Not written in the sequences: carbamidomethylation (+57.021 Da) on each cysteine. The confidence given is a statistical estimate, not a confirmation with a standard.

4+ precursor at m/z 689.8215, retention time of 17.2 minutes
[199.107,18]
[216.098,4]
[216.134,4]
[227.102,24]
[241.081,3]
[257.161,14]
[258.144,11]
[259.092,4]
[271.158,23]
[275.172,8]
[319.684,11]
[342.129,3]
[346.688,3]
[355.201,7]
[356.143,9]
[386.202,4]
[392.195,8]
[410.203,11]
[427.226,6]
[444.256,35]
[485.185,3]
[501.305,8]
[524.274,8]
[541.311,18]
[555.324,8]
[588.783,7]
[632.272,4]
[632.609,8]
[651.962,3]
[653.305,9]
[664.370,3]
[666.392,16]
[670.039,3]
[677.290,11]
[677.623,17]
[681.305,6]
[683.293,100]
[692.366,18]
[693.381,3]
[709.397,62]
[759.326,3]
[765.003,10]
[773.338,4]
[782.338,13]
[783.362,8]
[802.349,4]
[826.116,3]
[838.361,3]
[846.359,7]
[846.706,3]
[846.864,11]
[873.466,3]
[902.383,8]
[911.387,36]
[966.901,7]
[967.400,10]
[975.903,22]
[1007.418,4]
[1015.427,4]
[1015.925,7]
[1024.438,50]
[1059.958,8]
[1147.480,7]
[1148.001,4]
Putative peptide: (carb)-KKSGPPAPEEEEEEERQSGNTEQK (probable)
Elemental formula: C111H178N34O48; Theoretical neutral mass: 2755.2533 Da; Mass error: +1.3 ppm; Matched intensity: 77%; Protein's organism: Homo sapiens; Observed mass: 2755.257 Da; Order not shown by the fragments: K1-G4, E15-E22, Q23-K24
Labelled peaks: [(199.107, "PE-28 internal"), (216.098, "QS internal"), (216.134, "KS internal"), (227.102, "PE internal"), (241.081, "EE-18 internal"), (257.161, "y2-18"), (258.144, "y2-17"), (259.092, "EE internal"), (271.158, "b5^2"), (275.172, "y2"), (319.684, "b6^2"), (346.688, "b7-17^2"), (355.201, "b7^2"), (356.143, "PEE internal"), (386.202, "y3-18"), (427.226, "b4-17"), (444.256, "b4"), (485.185, "PEEE internal"), (541.311, "b5"), (588.783, "y10^2"), (653.305, "y11^2"), (683.293, "y17^3"), (692.366, "b7-17"), (709.397, "b7"), (773.338, "y13-18^2"), (782.338, "y13^2"), (838.361, "y14-17^2"), (846.864, "y14^2"), (902.383, "y15-18^2"), (911.387, "y15^2"), (966.901, "y16-18^2"), (967.400, "y16-17^2"), (975.903, "y16^2"), (1015.427, "y17-18^2"), (1015.925, "y17-17^2"), (1024.438, "y17^2"), (1059.958, "y18^2"), (1148.001, "y20-18^2")]

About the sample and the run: Organism(s): Homo sapiens. Protease for the digest: trypsin. Precursors were fragmented using HCD.